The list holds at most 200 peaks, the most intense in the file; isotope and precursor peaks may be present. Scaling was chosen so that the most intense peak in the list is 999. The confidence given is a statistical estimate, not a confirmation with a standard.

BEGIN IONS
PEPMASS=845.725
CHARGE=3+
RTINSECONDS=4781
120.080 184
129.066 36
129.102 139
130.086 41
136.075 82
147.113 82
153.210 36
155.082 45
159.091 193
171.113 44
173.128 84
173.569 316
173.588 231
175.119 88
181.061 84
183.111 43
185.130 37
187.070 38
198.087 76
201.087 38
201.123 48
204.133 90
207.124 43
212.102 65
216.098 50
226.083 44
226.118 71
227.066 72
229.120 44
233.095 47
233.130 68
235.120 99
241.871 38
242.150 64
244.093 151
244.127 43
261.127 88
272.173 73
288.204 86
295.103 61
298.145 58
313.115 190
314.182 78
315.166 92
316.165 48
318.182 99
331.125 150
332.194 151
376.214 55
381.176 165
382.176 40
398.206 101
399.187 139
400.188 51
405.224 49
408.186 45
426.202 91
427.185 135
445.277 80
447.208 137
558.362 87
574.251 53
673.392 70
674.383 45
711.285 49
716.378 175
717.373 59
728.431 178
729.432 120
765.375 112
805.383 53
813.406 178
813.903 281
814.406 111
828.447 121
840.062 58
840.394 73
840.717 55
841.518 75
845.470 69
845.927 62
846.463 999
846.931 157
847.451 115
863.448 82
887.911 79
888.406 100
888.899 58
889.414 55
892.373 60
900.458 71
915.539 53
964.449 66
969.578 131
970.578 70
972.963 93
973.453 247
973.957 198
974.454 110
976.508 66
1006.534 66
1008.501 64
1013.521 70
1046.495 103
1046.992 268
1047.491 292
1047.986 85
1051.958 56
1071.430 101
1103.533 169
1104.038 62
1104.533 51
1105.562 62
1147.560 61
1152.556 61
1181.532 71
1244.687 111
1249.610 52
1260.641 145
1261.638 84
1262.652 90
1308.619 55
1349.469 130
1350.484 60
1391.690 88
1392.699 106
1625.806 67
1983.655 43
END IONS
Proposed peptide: QDSIFGLC(+45.99)PHMTEDNKDLIQGK
Confidence: 99%
PTMs: methylthio (MMTS) blocking on C8 | Molecular formula: C107H171N29O36S3 | Monoisotopic mass: 2534.1604 Da | From protein: Protein disulfide-isomerase A3 (Pdia3, P27773) | Location: 237-258 | Neutral mass: 2534.153 Da | Termini: one end was not made by the enzyme | Residues the ladder does not order: Q1-D2, G6-L7, P9-H10, T12-D14, N15-K16
Fragment annotation: 147.113 y1, 204.133 y2, 332.194 y3, 445.277 y4, 558.362 y5, 673.392 y6, 915.539 y8, 1260.641 y11, 1391.690 y12, 1625.806 y14, 813.406 y14++, 887.911 y15++, 972.963 y17++, 1046.495 y18++, 244.093 b2, 331.125 b3, 129.102 y1-H2O, 130.086 y1-NH3, 314.182 y3-H2O, 315.166 y3-NH3, 1013.521 y9-NH3, 964.449 y17-NH3++, 226.083 b2-H2O, 227.066 b2-NH3, 313.115 b3-H2O, 426.202 b4-H2O, 427.185 b4-NH3, 574.251 b5-NH3, 892.373 b8-H2O, 216.098 a2, 840.062 prec-NH3+++, 318.182 internal-IFG, 120.080 imm(F), 813.903 y14++ 13C, 814.406 y14++ 13C2, 840.394 prec-NH3+++ 13C, 888.406 y15++ 13C, 1261.638 y11 13C, 1262.652 y11 13C2, 1392.699 y12 13C

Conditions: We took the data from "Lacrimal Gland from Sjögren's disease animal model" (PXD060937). The sample was prepared from Mus musculus. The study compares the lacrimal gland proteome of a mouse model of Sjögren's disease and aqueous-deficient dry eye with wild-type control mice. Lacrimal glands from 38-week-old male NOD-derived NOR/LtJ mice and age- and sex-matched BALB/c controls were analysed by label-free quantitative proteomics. Experimental condition: material: lacrimal gland; strain: BALB/c; health: healthy control; time: 38 weeks of age; extract: urea lysate, S-Trap tryptic digest. Digest: trypsin. Precursors were fragmented using HCD; instrument: Orbitrap Fusion ETD.